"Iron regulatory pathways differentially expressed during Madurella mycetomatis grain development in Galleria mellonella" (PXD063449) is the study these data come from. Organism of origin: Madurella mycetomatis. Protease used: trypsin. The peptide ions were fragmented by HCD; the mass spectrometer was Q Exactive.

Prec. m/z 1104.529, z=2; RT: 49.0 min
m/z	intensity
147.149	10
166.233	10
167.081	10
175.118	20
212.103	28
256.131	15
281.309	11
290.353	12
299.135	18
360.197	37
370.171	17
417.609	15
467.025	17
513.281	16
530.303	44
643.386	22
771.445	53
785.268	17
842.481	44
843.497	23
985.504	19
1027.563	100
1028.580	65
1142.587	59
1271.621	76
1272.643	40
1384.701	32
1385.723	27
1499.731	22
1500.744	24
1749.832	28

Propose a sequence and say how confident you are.
ASATGASYDIEN[Deamidated]GQAGALGLGQR, confident, 99%

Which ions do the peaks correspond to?
175.118 is y1 | 360.197 is y3 | 530.303 is y5 | 643.386 is y6 | 771.445 is y8 | 842.481 is y9 | 1027.563 is y11 | 1142.587 is y12 | 1271.621 is y13 | 1384.701 is y14 | 1499.731 is y15 | 1749.832 is y17 | 513.281 is y5-NH3 | 212.103 is b3-H2O | 370.171 is b5-H2O | 1500.744 is y15 isotope

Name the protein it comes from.
Peptide transporter ptr2 (MMYC01_208102, A0A175VZL0), residues 95 to 117.

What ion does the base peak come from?
m/z 1027.563 is identified as y11, representing the last 11 residues (GQAGALGLGQR), charge 1+.